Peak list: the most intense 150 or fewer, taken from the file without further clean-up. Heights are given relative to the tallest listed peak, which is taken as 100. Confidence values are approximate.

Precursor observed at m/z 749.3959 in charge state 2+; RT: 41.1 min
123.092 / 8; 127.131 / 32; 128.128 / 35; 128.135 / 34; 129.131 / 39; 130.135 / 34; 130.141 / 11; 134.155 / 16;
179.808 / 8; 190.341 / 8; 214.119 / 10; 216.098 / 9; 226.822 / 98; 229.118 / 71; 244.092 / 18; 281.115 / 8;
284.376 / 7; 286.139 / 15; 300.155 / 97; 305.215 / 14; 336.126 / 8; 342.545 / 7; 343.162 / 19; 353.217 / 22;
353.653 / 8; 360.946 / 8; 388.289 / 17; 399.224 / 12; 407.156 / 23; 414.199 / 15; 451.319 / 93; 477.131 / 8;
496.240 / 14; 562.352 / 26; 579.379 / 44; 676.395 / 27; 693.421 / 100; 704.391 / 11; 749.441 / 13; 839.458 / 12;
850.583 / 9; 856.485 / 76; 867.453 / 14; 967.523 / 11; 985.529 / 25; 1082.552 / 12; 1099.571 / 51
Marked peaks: y1+ at 451.319 | y2+ at 579.379 | y3+ at 693.421 | y4+ at 856.485 | y5+ at 985.529 | y6+ at 1099.571 | b2+ at 229.118 | b3+ at 300.155 | b4+ at 399.224 | y2-NH3+ at 562.352 | y3-NH3+ at 676.395 | y4-NH3+ at 839.458 | y5-H2O+ at 967.523 | y6-NH3+ at 1082.552 | b5-NH3+ at 496.240 | internal VN at 214.119 | internal NE-CO at 216.098 | internal NE at 244.092 | internal DAV at 286.139 | internal VNE at 343.162 | internal NEY at 407.156 | internal AVNE at 414.199 | tag ion at 305.215 | tag reporter at 127.131 | tag reporter at 128.128 | tag reporter at 128.135 | tag reporter at 129.131 | tag reporter at 130.135 | tag reporter at 130.141 | tag reporter at 134.155
Peptide call: IDAVNEYNQK[TMTpro] (very high, 99%)
Elemental formula: C59[13C]7H105N15[15N]2O22; Mass error: -1.5 ppm; Backbone bonds with an ion: 8 of 9; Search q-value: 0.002; Neutral mass: 1496.777 Da

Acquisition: The proteins had been digested by trypsin. Instrument used: Orbitrap Fusion Lumos.